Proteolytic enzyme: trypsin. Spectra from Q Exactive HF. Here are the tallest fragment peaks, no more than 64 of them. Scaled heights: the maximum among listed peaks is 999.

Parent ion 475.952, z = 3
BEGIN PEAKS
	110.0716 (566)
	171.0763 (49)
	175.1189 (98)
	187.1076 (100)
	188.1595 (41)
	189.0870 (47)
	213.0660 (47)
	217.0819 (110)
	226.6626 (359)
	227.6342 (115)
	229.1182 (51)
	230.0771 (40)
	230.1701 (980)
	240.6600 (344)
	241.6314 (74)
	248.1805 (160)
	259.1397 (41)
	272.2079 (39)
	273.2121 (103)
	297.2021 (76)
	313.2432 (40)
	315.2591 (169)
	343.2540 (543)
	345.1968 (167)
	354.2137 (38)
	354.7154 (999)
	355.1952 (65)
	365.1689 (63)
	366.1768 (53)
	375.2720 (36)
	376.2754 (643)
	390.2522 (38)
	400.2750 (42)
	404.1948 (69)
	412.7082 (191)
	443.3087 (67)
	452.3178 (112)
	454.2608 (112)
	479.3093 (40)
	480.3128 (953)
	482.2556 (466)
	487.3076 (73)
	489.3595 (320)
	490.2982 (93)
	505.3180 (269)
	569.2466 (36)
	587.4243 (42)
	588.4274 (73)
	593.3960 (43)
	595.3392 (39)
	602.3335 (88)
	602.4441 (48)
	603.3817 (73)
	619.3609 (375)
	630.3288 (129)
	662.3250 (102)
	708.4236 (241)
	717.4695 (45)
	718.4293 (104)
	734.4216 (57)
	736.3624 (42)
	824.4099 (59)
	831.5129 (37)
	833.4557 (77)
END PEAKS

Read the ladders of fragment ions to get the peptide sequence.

The 3+ precursor ion, m/z 475.952, has neutral mass 1424.834 Da.

y ladder from the C-terminus, baseline water + proton = 19.018:
y1 376.2754: +357.2576 = K(+229.16)
y2 505.3180: +129.0426 = E
y3 619.3609: +114.0429 = N
y4 718.4293: +99.0684 = V
y5 833.4557: +115.0264 = D
MH+ exceeds the last y ion by 592.39, corresponding to an unassigned stretch

b series, read from the N-terminus, starting from a proton (1.007):
b1 343.2540: +342.2467 = L/I with the terminal +229.16
b2 480.3128: +137.0588 = H
b3 593.3960: +113.0832 = L/I
b4 708.4236: +115.0276 = D

For the matched peptide, [TMT6plex]-IHLDVNEK[TMT6plex], the calculated mass is 1424.839 Da. The mass differences alone cannot distinguish L from I.

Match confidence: confident
Fragment matches: imm H 110.0716; int. LD 229.1182; tag ion 230.1701; b2++ 240.6600; b3++ 297.2021; a1+ 315.2591; b1+ 343.2540; b4++ 354.7154; int. HLD 366.1768; y1+ 376.2754; a2+ 452.3178; b2+ 480.3128; y2-H2O+ 487.3076; y2+ 505.3180; b3+ 593.3960; y3-NH3+ 602.3335; y3+ 619.3609; b4+ 708.4236; y4+ 718.4293; y5+ 833.4557